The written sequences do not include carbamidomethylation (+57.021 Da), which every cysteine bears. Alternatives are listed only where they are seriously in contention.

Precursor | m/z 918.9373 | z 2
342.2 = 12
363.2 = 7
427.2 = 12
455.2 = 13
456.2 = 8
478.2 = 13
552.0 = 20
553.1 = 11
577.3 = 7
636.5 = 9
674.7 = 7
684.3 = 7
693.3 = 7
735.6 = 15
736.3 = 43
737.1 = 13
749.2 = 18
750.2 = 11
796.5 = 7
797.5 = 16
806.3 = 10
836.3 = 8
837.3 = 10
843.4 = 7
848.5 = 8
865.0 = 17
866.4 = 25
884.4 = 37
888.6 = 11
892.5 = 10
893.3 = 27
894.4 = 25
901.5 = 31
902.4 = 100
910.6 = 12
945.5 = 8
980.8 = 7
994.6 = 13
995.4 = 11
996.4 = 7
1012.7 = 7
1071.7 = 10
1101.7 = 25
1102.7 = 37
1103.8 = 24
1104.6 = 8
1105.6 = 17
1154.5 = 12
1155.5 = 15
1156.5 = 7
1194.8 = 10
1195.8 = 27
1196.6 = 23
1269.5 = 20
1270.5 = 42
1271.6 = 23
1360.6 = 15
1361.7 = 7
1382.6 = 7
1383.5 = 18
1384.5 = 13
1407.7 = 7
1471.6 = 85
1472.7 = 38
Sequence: IIDIIDCTGSGDVDTSR [fairly confident, 90%]
Precursor error: +1.6 ppm
Explained intensity: 16%
Bond coverage: 11 of 16
Protein match: tripeptidyl-peptidase II (CHLRE_16g675350v5, A0A2K3CVF8)
Measured neutral mass: 1835.860 Da
Peak identities:
893.3 y9
1269.5 y12
749.2 y7
478.2 y4
455.2 b4
994.6 y10
427.2 a4
342.2 b3
1154.5 y11
750.2 y7 M+1
836.3 y8
843.4 b7
577.3 y5
1382.6 y13
363.2 y3

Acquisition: The sample analysed here came from Chlamydomonas reinhardtii. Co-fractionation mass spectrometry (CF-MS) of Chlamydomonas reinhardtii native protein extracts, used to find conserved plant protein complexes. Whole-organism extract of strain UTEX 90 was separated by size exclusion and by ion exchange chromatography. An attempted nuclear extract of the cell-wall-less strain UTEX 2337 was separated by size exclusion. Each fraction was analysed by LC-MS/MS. Recorded for this sample: run type: fraction series; strain: UTEX 2337 (cell wall-less); material: whole cells; extract: nuclear extract (CelLytic PN kit); method: size exclusion fractionation (BioSep-SEC-s4000), Orbitrap Fusion; fraction: 14. Protease used: trypsin. The fragment scans are low resolution (about ±0.5 m/z).